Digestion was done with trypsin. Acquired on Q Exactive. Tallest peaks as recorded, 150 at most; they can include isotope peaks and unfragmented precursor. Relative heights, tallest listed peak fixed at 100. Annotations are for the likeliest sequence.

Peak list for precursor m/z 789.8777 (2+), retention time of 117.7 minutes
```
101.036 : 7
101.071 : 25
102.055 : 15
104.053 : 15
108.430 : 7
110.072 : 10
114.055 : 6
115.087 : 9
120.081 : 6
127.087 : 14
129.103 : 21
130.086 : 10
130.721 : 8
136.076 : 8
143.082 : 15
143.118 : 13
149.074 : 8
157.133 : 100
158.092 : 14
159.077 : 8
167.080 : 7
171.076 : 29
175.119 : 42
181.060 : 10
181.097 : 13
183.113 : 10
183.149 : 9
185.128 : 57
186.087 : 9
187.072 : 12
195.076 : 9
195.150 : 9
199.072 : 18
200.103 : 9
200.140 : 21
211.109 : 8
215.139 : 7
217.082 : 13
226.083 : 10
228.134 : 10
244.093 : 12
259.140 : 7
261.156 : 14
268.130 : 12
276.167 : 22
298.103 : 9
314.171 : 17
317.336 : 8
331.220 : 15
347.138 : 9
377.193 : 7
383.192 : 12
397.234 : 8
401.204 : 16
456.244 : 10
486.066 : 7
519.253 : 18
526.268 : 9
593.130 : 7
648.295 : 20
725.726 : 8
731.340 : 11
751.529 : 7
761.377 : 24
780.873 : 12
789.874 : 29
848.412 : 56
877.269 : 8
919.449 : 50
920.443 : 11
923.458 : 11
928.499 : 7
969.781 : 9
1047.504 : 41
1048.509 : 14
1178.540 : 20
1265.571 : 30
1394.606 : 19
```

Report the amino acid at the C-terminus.
Arginine, written R.

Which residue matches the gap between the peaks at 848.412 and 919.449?
The gap equals 71.037 and corresponds to alanine (A), which has a residue mass of 71.037.

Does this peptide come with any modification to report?
No modification to report.

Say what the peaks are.
y1 +R at 175.119 | y2 +T at 276.167 | y4 +NE at 519.253 | y5 +E at 648.295 | y6 +L at 761.377 | y7 +S at 848.412 | y8 +A at 919.449 | y9 +Q at 1047.504 | y10 +M at 1178.540 | y11 +S at 1265.571 | b2 +AI at 185.128 | b3 +E at 314.171 | b4 +S at 401.204 | b7 +MQA at 731.340 | y1-NH3 at 158.092 | y2-NH3 at 259.140 | b4-H2O at 383.192 | a2 at 157.133 | precursor-H2O 2+ at 780.873 | precursor 2+ at 789.874 | internal AS at 159.077 | internal ES-H2O at 199.072 | internal QA at 200.103 | internal ES at 217.082 | internal EN-H2O at 226.083 | internal EN at 244.093 | internal SMQ at 347.138 | immonium Q at 101.071 | immonium E at 102.055 | immonium M at 104.053 | y9 isotope at 1048.509

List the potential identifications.
* AIESMQASLENETR - 0.99

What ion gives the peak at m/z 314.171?
m/z 314.171 represents b3, namely the first 3 residues (AIE), charge 1+.

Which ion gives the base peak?
At m/z 157.133: a2, corresponding to the first 2 residues (AI), charge 1+, minus CO.